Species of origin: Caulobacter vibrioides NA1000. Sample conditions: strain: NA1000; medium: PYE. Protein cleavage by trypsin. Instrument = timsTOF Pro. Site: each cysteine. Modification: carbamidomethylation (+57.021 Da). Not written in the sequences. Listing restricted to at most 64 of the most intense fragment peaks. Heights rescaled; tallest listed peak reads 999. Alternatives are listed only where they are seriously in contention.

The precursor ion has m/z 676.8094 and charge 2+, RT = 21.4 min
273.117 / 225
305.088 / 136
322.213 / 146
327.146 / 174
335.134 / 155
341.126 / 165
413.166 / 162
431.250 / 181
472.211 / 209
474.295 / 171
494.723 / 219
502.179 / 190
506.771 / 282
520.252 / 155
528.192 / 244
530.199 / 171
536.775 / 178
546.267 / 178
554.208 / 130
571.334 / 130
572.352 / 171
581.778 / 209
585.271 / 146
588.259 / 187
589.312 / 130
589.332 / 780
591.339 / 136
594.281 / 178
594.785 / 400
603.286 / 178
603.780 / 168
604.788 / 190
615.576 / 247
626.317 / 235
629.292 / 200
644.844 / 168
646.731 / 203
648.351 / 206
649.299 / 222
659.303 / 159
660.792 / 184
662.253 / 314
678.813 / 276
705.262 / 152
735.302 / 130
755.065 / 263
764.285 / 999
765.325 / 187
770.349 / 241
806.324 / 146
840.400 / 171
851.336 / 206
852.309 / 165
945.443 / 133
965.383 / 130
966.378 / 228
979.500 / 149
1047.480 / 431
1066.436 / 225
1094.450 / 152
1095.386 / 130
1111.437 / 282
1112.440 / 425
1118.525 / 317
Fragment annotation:
764.285	y8
589.332	b5
1047.480	b10
1118.525	b11
662.253	internal PYSPGC
1111.437	y11
472.211	b9-NH3++
851.336	y9
594.281	b12-H2O++
603.286	b12++
530.199	internal PGCGSA
322.213	b3-NH3
305.088	internal CGS
571.334	b5-H2O
Putative peptide: KIPYSPGCGSASE
Confidence: almost certain, 99%
Monoisotopic mass: 1351.6078 Da
Mass error: -2.6 ppm
Explained intensity: 32%
Cleavages seen: 6 of 12
From protein: 4-hydroxy-2-oxoglutarate aldolase/2-dehydro-3-deoxyphosphogluconate aldolase (CCNA_01562, A0A0H3C6Y5)
Location: 112-124
Organism: Caulobacter vibrioides
Observed mass: 1351.604 Da
Residues the ladder does not order: K1-I2, P3-Y4, P6-S10